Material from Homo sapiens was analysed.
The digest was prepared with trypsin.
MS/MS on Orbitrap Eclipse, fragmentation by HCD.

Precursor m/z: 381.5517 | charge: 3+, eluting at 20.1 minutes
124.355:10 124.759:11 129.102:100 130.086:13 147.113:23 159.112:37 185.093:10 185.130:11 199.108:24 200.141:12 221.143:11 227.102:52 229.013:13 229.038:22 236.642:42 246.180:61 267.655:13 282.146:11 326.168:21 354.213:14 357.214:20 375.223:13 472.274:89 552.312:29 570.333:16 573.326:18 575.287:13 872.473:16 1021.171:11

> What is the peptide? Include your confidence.
AAKPTTTPEVK 0.99

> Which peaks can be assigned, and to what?
129.10,y1-H2O
130.09,y1-NH3
147.11,y1
199.11,int. PT
200.14,int. AK
227.10,int. PE
236.64,y4(2+)
246.18,y2
357.21,y3-H2O
375.22,y3
472.27,y4
552.31,b6-H2O
570.33,b6
573.33,y5
872.47,y8

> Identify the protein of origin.
Microtubule-associated protein 1B (MAP1B, P46821), residues 2299 to 2309.

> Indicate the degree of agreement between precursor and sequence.
Referenced to the computed m/z of 381.5520, the error is -0.9 ppm.

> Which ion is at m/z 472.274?
m/z: 472.274 | Ion: y4 | Description: the last 4 residues (PEVK), charge 1+

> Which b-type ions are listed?
b6.